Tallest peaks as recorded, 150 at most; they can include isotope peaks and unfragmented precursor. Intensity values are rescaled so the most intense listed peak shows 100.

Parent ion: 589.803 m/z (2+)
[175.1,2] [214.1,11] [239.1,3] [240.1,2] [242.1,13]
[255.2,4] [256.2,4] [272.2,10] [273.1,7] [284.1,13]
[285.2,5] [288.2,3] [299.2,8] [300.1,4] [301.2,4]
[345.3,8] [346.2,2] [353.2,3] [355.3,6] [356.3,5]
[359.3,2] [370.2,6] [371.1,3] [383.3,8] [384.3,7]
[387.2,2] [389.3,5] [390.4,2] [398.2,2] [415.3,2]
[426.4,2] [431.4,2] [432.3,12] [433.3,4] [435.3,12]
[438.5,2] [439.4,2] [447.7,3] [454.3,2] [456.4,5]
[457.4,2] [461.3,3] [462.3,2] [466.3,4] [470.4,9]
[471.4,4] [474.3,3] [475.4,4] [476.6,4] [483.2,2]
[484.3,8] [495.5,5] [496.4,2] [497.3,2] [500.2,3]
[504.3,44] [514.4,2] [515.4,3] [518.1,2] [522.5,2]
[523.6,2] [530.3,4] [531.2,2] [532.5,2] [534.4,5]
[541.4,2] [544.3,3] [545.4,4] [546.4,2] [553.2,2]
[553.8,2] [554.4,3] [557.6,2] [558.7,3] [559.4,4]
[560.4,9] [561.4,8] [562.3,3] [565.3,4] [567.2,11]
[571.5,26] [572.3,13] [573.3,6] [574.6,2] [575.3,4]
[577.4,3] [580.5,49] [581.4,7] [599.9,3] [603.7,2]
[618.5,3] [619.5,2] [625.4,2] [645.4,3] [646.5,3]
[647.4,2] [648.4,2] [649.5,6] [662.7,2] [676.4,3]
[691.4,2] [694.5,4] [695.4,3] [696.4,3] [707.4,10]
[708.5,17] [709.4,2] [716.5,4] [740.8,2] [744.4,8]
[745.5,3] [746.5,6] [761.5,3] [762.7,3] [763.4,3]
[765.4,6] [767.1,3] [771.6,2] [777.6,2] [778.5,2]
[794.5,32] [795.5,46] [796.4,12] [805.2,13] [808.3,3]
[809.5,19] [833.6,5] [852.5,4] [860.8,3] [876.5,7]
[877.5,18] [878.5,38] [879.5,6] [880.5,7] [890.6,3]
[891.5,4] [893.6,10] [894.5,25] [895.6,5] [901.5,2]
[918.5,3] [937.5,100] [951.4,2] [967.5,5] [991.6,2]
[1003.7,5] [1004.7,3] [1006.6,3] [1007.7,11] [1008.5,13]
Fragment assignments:
175.1 → y1
288.2 → y2
435.3 → y3
534.4 → y4
809.5 → y6
880.5 → y7
937.5 → y8
1008.5 → y9
242.1 → b2
299.2 → b3
370.2 → b4
530.3 → b5
744.4 → b7
891.5 → b8
214.1 → a2
580.5 → prec-18^2
745.5 → b7 iso1
Best candidate: (cam)-IAGAC(cam)DVFIR, favoured
Observed mass: 1177.591 Da

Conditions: This one is from Bacillus subtilis subsp. subtilis str. 168. Experimental condition: strain: 168 trp+; material: cells; extract: trypsin digest; method: LTQ Orbitrap Elite, CID. Cleavage enzyme: trypsin. The fragments were produced by CID. Fragment m/z values are accurate only to about 0.5.